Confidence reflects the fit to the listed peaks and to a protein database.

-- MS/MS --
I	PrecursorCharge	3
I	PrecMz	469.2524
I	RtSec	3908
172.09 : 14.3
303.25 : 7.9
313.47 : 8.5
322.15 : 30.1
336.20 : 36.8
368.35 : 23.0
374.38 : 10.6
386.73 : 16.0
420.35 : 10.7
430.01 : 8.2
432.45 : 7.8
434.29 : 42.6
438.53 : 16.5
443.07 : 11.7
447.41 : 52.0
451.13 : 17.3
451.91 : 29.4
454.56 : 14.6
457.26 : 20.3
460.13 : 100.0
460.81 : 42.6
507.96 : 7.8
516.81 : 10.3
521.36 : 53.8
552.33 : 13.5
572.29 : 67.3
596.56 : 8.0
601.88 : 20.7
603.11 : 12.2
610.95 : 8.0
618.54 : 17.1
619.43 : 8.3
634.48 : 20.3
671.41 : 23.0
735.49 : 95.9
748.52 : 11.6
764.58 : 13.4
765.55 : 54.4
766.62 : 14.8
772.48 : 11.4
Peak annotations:
- y(7), 735.49
- b(5), 572.29
- y(5), 521.36
- b(8)-H2O 2+, 434.29
- b(6) 2+, 336.20
- b(6), 671.41
- y(7) 2+, 368.35
- b(11) 2+, 601.88
- y(6), 634.48
- b(4), 457.26
- b(7) 2+, 386.73
- b(3) 2+, 172.09
- b(7), 772.48
- y(4), 374.38
- b(9) 2+, 516.81
- y(3), 303.25
- b(9)-H2O 2+, 507.96
Peptide call: REGNDVTLFAVGK, 0.99
PTMs: none; Molecular formula: C61H100N18O20; Calculated mass: 1404.7361 Da; Cleavages seen: 9 of 12; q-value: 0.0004; Source protein: Acetoin:2,6-dichlorophenolindophenol oxidoreductase subunit beta (acoB, O34591); Protein positions: 212-224; Measured neutral mass: 1404.735 Da; Stretches of unproven order: R1-G3, G12-K13

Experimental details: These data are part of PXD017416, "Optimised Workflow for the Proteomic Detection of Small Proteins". The specimen is from Bacillus subtilis subsp. subtilis str. 168. Experimental condition: strain: 168 trp+; material: cells; extract: Lys-C digest; method: LTQ Orbitrap Elite, CID. Fragmentation technique: CID. Fragment m/z values are accurate only to about 0.5.